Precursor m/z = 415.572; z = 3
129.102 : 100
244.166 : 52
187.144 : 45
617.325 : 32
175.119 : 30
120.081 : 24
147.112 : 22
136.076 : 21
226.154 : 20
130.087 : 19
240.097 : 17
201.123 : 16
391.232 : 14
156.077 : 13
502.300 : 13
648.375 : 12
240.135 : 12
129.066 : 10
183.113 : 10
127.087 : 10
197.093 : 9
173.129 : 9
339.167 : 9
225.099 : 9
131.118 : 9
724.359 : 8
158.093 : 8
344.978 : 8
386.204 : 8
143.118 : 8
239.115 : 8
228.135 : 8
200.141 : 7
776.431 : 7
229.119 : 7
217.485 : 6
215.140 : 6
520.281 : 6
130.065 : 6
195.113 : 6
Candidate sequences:
  IQQVQKEFPK - 0.99
Mods: none; Formula: C57H93N15O16; Calculated monoisotopic mass: 1243.6925 Da; Intensity explained: 44%; Bond coverage: 6 of 9; Measured neutral mass: 1243.694 Da
Fragment annotation: 147.112: y1, 244.166: y2, 391.232: y3, 520.281: y4, 648.375: y5, 776.431: y6, 129.102: y1-H2O, 130.087: y1-NH3, 226.154: y2-H2O, 386.204: int QKE, 120.081: imm(F)

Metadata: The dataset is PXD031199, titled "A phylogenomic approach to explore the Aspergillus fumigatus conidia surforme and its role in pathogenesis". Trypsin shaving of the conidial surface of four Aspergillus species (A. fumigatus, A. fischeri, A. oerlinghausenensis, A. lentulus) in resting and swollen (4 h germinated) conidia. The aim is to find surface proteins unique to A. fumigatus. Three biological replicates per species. Experimental condition: material: conidial surface peptides (trypsin shaving); medium: potato dextrose agar. The peptides come from proteins digested with trypsin. Tandem mass spectra were obtained on Q Exactive HF.